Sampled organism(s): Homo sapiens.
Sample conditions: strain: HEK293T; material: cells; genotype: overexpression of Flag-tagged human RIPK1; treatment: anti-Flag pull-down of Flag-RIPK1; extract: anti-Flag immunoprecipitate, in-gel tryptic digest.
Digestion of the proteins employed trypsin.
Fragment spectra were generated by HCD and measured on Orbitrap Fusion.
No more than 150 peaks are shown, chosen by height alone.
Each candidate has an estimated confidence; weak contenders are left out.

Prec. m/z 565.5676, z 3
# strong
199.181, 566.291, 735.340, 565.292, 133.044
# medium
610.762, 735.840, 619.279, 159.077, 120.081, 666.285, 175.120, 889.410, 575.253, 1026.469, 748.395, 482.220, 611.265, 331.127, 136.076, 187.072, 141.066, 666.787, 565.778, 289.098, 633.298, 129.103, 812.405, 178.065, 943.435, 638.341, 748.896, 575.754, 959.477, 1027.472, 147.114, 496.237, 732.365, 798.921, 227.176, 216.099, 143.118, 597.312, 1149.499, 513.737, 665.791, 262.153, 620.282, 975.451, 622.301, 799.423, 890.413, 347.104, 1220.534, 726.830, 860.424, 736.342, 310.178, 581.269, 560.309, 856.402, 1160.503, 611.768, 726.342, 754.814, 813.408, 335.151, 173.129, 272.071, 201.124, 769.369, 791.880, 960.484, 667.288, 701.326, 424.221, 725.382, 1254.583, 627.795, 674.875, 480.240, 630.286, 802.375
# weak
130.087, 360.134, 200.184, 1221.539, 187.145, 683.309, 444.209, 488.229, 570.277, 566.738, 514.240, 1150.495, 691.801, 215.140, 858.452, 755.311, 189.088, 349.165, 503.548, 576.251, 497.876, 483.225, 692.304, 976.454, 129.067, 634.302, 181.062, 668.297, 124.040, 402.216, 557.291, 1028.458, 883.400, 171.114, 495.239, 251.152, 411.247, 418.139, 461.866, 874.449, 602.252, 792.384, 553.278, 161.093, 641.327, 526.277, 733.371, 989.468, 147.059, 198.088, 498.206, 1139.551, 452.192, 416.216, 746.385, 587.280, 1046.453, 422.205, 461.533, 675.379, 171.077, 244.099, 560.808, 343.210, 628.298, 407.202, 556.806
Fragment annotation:
175.120  y1 +R
335.151  y2 +C(+57.02)
482.220  y3 +F
619.279  y4 +H
732.365  y5 +L
860.424  y6 +Q
975.451  y7 +D
488.229  y7²⁺
1149.499  y8 +C(+71.04)
575.253  y8²⁺
1220.534  y9 +A
754.814  y11²⁺ +C(+57.02)Q
503.548  y11³⁺
187.072  b2 +GE
347.104  b3 +C(+57.02)
602.252  y4-NH3
422.205  y6-NH3²⁺
665.791  y10-H2O²⁺
666.285  y10-NH3²⁺
159.077  a2
360.134  int. C(+57.02)QA
418.139  int. EC(+57.02)Q
526.277  int. QLHF
120.081  immonium F
133.044  immonium C(cam)
483.225  y3 isotope
575.754  y8²⁺ isotope
576.251  y8²⁺ 2nd isotope
620.282  y4 isotope
666.787  y10-NH3²⁺ isotope
667.288  y10-NH3²⁺ 2nd isotope
733.371  y5 isotope
755.311  y11²⁺ isotope
976.454  y7 isotope
1150.495  y8 isotope
1221.539  y9 isotope
Possible sequences:
* GEC(+57.02)QAC(+71.04)DQLHFC(+57.02)R, 90%
Monoisotopic mass: 1693.6759 Da | Precursor mass error: +3.0 ppm | Intensity explained: 28% | Cleavages seen: 11 of 12 | Protein match: Zinc finger CCCH-type antiviral protein 1-like (ZC3HAV1L, Q96H79) | Species: Homo sapiens | Order taken from the database: G1-E2